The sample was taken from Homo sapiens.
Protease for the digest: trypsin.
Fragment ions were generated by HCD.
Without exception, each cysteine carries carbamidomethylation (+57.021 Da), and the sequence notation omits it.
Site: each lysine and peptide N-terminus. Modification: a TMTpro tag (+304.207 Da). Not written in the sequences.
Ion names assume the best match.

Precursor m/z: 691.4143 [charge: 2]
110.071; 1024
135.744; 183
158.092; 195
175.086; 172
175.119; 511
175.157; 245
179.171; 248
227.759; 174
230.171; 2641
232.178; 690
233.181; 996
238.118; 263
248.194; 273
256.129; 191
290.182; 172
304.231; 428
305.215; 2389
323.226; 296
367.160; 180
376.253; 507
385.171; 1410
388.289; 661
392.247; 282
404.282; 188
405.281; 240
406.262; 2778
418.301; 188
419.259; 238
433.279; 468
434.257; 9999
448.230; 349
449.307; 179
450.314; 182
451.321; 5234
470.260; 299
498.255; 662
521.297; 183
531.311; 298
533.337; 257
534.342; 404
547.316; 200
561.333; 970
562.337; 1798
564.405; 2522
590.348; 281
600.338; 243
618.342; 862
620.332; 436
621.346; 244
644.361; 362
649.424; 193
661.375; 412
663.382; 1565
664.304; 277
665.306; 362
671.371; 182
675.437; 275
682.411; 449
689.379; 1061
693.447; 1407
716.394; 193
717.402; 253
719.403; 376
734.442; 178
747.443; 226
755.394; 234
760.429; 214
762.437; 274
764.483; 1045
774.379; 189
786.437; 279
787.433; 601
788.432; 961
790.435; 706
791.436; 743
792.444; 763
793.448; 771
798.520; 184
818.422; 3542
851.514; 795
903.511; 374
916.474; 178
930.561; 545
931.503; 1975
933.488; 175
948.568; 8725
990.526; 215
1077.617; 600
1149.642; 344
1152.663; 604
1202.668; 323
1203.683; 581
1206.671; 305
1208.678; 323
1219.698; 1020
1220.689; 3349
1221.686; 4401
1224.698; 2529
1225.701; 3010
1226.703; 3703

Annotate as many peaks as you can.
ion	m/z
y1+	451.321
y2+	564.405
y3+	693.447
y4+	764.483
y5+	851.514
y6+	948.568
b1+	434.257
b2+	531.311
b3+	618.342
b4+	689.379
b5+	818.422
b6+	931.503
y3-H2O+	675.437
y6-H2O+	930.561
b4-H2O+	671.371
a1+	406.262
a3+	590.348
a6+	903.511
prec-H2O++	682.411
PSA-H2O internal	238.118
PSA internal	256.129
PSAE internal	385.171
PSAEI internal	498.255
tag ion	305.215

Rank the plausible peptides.
  EPSAEIK - 0.99

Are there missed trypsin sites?
Missed cleavages: none.

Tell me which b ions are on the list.
b1, b2, b3, b4, b5 and b6.